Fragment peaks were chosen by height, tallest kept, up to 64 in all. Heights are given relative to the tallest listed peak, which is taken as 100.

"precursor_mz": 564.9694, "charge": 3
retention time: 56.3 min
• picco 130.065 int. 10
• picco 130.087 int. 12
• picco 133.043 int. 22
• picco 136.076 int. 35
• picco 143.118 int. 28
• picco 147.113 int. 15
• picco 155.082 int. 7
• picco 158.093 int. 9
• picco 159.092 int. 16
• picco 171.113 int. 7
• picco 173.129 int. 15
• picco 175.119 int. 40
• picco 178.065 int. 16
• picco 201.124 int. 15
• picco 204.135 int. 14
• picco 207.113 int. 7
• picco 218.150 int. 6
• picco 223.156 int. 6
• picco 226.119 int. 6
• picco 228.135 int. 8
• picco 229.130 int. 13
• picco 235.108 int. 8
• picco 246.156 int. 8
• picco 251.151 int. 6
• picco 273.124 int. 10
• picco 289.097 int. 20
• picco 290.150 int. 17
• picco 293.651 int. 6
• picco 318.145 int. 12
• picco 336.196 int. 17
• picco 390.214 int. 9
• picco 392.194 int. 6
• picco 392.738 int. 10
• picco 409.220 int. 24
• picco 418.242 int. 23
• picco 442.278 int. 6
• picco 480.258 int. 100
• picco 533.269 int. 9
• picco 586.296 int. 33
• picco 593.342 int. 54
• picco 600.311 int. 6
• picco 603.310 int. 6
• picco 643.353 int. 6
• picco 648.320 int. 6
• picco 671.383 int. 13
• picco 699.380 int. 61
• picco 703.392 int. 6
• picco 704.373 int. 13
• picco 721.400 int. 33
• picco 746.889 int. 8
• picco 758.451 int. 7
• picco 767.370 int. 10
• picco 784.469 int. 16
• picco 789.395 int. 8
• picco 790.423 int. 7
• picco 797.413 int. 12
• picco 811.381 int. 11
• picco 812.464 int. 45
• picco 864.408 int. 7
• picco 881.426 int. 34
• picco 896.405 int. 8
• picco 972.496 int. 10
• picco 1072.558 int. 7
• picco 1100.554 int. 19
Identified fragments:
133.043  immonium C(cam)
136.076  immonium Y
158.093  y1-17
173.129  a2
175.119  y1
201.124  b2
207.113  internal-AY-28
229.130  y2-17
235.108  internal-AY
246.156  y2
289.097  internal-C[+57.0215]Q
293.651  b5(2+)
392.194  y3-17
409.220  y3
480.258  y4
586.296  b5
593.342  y5
603.310  y10-17(2+)
671.383  a6
699.380  b6
704.373  y6-17
721.400  y6
746.889  y12(2+)
784.469  a7
797.413  y13(2+)
812.464  b7
864.408  y7-17
881.426  y7
972.496  b8
1072.558  a9
1100.554  b9
Assignment: VTNRDIIC[+57.0215]QIAYAR
Confidence: very strong
Modifications: carbamidomethylation on C8
Molecular formula: C72H121N23O22S
Calculated mass: 1691.8777 Da
Precursor error: +5.1 ppm
Explained intensity: 67%
Cleavages seen: 11 of 13
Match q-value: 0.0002
Observed mass: 1691.886 Da

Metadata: Taxonomy: Homo sapiens. Recorded for this sample: treatment: no cross-linker; extract: anti-CCT antibody immunoprecipitation. The proteins underwent trypsin digestion. MS2 spectra: HCD, acquired on Q Exactive HF.